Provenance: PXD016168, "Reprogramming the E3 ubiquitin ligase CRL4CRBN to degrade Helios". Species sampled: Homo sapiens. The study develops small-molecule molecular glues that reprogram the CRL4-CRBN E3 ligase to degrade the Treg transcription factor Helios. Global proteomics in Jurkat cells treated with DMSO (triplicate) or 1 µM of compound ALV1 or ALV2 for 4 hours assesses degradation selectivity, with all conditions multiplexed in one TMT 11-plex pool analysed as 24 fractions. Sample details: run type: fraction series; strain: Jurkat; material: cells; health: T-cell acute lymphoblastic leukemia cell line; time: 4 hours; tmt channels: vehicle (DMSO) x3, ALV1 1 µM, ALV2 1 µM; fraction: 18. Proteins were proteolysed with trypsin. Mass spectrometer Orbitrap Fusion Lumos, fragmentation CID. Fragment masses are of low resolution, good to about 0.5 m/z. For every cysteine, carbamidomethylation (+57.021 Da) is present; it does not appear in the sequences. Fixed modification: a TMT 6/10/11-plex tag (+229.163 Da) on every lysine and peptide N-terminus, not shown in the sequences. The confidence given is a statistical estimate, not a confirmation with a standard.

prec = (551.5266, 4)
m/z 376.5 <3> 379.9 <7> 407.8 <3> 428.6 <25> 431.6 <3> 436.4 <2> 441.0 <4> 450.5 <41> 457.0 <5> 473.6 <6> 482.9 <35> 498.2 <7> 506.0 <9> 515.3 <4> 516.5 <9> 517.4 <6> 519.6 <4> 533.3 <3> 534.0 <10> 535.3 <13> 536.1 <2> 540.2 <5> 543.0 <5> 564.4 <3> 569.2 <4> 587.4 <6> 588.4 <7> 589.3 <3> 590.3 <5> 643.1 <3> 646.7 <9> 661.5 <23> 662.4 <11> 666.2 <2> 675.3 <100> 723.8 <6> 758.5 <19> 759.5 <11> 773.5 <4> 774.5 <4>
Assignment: GMPNHIHM(+15.99)GAGPPPQFNR
ID confidence: 0.55
Other possibilities: GM(+15.99)PNHIHMGAGPPPQFNR, probability 0.40
Source protein: Protein CASC3 (CASC3, O15234)
Location: 491-508
Taxon: Homo sapiens
Neutral mass: 2202.077 Da
Fragment matches, taking the likeliest candidate:
ion	m/z
y_7++	428.6
y_3	436.4
b_11+++	450.5
b_12+++	482.9
b_3	515.3
y_4	564.4
b_10++	646.7
y_5	661.5
y_5 M+1	662.4
b_11++	675.3
y_6	758.5
y_6 M+1	759.5